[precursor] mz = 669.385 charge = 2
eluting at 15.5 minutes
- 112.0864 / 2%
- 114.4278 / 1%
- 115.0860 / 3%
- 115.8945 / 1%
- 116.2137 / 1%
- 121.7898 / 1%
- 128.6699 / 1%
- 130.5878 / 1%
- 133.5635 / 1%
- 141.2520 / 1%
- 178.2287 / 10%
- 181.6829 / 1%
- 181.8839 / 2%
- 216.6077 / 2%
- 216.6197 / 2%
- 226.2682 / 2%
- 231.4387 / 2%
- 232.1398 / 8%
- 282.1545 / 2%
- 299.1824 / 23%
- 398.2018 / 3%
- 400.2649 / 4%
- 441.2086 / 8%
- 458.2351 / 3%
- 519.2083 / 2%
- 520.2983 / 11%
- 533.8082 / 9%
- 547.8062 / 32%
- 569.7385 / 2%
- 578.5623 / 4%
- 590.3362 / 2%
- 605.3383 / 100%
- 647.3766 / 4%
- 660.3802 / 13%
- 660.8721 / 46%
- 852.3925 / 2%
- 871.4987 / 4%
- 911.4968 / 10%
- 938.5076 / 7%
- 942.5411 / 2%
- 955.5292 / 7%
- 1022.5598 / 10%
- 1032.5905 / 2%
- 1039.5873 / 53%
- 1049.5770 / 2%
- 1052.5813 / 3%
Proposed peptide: AARPAGATLERPK
Confidence: very likely, 85%
Elemental formula: C57H100N20O17
Calculated mass: 1336.7575 Da
Source protein: Receptor tyrosine-protein kinase erbB-2 (ERBB2, P04626)
Location: 1159-1171
Peak assignments:
mz,ion
112.0864,immonium R-NH3
115.0860,a2
282.1545,b3-NH3
299.1824,b3
398.2018,internal PAGAT
400.2649,y3
520.2983,y10 2+
547.8062,b11 2+
660.3802,prec-H2O 2+
660.8721,prec-NH3 2+
871.4987,y8
938.5076,b10
942.5411,y9
1022.5598,y10-NH3
1039.5873,y10

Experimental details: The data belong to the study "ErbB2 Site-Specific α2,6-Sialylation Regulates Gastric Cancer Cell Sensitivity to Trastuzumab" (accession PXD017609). The sample was obtained from Homo sapiens. The sample: material: ErbB2 immunoprecipitate, gel band. Peptides were generated by digestion with trypsin. Instrument: Orbitrap Fusion; fragmentation: HCD.